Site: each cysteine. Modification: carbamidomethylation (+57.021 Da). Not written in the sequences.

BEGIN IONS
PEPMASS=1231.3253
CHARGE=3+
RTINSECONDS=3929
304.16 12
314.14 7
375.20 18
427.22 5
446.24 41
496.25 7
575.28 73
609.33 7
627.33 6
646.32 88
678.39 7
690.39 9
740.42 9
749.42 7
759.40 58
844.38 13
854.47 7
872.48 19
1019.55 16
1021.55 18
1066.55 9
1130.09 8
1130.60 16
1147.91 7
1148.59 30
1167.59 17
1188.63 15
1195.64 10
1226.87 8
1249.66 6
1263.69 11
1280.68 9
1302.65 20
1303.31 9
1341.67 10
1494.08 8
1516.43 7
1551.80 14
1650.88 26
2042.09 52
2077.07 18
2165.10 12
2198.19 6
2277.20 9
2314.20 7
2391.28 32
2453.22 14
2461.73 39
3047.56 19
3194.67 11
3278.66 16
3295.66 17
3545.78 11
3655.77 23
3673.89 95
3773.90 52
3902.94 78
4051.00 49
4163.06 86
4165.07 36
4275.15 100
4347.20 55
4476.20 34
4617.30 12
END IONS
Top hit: GAGTINGSDAPLILVDGVPTDLSLINPNDIATMSVLK
Assignment confidence: 90%
Calculated monoisotopic mass: 3690.9390 Da; Intensity explained: 18%; Bond coverage: 13 of 36; Protein match: SusC/RagA family TonB-linked outer membrane protein (BKM63_00020, A0A1J7BYC7); Species: Flavobacterium johnsoniae
Fragment ions:
| m/z | ion |
|---|---|
| 496.25 | b6-H2O |
| 678.39 | y6 |
| 749.42 | y7 |
| 844.38 | b10 |
| 1021.55 | y19++ |
| 1148.59 | y22-NH3++ |
| 1167.59 | b13 |
| 1188.63 | y11 |
| 1280.68 | b14 |
| 1302.65 | y12 |
| 1551.80 | b17 |
| 1650.88 | b18 |
| 2042.09 | y19 |
| 2077.07 | b22 |
| 2198.19 | y21 |
| 2277.20 | b24 |
| 3545.78 | b36 |

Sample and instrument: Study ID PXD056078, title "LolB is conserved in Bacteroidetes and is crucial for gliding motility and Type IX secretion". Species sampled: Flavobacterium johnsoniae. Digest: trypsin. Note that the instrument was timsTOF Pro.